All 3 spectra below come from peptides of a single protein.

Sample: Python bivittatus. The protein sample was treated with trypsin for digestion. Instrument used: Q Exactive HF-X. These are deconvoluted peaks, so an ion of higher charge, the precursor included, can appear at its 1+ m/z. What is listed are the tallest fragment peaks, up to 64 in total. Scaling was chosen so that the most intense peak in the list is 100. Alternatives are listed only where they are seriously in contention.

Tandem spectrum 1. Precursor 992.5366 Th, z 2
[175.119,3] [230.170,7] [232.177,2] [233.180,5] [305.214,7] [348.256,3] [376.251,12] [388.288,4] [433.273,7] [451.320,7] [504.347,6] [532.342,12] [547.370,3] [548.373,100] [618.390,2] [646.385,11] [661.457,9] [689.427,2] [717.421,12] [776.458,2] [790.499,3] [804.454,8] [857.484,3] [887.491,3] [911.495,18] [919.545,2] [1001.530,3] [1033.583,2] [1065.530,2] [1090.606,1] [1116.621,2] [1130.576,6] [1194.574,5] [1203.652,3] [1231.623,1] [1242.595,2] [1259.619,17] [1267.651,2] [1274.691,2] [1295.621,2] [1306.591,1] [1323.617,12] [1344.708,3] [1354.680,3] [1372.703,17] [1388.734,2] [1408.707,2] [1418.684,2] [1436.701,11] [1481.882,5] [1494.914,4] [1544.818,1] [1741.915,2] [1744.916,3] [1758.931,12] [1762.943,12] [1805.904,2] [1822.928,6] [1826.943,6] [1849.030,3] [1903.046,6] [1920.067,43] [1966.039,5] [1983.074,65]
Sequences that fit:
1. [TMTpro]-AGVNASM[Oxidation]NEEIPK[TMTpro]	high, 99%
Peaks accounted for: 305.214: intact tag | 348.256: a1 | 376.251: b1 | 433.273: b2 | 451.320: y1 | 504.347: a3 | 532.342: b3 | 548.373: y2 | 618.390: a4 | 646.385: b4 | 661.457: y3 | 689.427: a5 | 717.421: b5 | 776.458: a6 | 790.499: y4 | 804.454: b6 | 887.491: b7-CH4SO | 919.545: y5 | 1001.530: b8-CH4SO | 1033.583: y6 | 1065.530: b8 | 1116.621: y7-CH4SO | 1130.576: b9-CH4SO | 1194.574: b9 | 1203.652: y8-CH4SO | 1259.619: b10-CH4SO | 1267.651: y8 | 1274.691: y9-CH4SO | 1295.621: a10 | 1306.591: b10-NH3 | 1323.617: b10 | 1372.703: b11-CH4SO | 1388.734: y10-CH4SO | 1408.707: a11 | 1418.684: b11-H2O | 1436.701: b11 | 1544.818: y12-CH4SO

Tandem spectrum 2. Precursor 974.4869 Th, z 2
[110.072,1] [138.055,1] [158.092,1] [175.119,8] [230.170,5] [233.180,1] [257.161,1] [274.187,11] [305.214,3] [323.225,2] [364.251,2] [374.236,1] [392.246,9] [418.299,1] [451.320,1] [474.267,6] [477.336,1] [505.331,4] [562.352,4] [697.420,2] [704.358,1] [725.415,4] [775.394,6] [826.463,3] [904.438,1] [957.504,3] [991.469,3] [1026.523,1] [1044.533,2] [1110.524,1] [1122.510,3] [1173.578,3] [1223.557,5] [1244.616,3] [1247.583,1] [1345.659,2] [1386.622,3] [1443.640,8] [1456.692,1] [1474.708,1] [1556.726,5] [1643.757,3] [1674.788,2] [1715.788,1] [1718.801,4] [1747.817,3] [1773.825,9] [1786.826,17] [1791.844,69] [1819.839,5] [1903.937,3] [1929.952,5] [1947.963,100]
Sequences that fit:
1. [TMTpro]-SLGYTMSEATEAEVR	high, 99%
Peaks accounted for: 158.092: y1-NH3 | 175.119: y1 | 257.161: y2-NH3 | 274.187: y2 | 305.214: intact tag | 364.251: a1 | 392.246: b1 | 474.267: y4 | 477.336: a2 | 505.331: b2 | 562.352: b3 | 697.420: a4 | 704.358: y6 | 725.415: b4 | 775.394: y7 | 826.463: b5 | 904.438: y8 | 957.504: b6 | 991.469: y9 | 1026.523: b7-H2O | 1044.533: b7 | 1122.510: y10 | 1173.578: b8 | 1223.557: y11 | 1244.616: b9 | 1345.659: b10 | 1386.622: y12 | 1443.640: y13 | 1456.692: b11-H2O | 1474.708: b11 | 1556.726: y14 | 1674.788: b13 | 1947.963: parent

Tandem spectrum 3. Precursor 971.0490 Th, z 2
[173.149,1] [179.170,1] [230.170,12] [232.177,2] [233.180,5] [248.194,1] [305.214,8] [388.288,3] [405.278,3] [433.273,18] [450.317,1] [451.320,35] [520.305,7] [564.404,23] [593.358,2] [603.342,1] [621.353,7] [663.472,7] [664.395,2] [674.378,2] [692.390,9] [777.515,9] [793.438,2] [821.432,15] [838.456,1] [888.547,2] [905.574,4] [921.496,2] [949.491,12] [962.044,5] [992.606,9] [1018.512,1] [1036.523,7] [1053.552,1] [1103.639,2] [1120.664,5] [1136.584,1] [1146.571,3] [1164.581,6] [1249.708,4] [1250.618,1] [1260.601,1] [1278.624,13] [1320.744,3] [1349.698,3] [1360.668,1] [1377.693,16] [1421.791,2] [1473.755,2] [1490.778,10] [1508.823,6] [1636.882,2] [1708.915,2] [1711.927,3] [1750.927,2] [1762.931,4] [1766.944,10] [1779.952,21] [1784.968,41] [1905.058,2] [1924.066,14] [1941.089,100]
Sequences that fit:
1. [TMTpro]-QSTAEQSQNVLK[TMTpro]	high, 99%
Peaks accounted for: 305.214: intact tag | 405.278: a1 | 433.273: b1 | 451.320: y1 | 520.305: b2 | 564.404: y2 | 593.358: a3 | 603.342: b3-H2O | 621.353: b3 | 663.472: y3 | 664.395: a4 | 674.378: b4-H2O | 692.390: b4 | 777.515: y4 | 793.438: a5 | 821.432: b5 | 888.547: y5-NH3 | 905.574: y5 | 921.496: a6 | 949.491: b6 | 962.044: parent-H2O^2 | 992.606: y6 | 1018.512: b7-H2O | 1036.523: b7 | 1103.639: y7-NH3 | 1120.664: y7 | 1136.584: a8 | 1146.571: b8-H2O | 1164.581: b8 | 1249.708: y8 | 1278.624: b9 | 1320.744: y9 | 1349.698: a10 | 1360.668: b10-NH3 | 1377.693: b10 | 1421.791: y10 | 1473.755: b11-NH3 | 1490.778: b11 | 1508.823: y11 | 1941.089: parent

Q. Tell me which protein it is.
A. Xin actin-binding repeat-containing protein 2 (XIRP2, A0A9F2R0K0).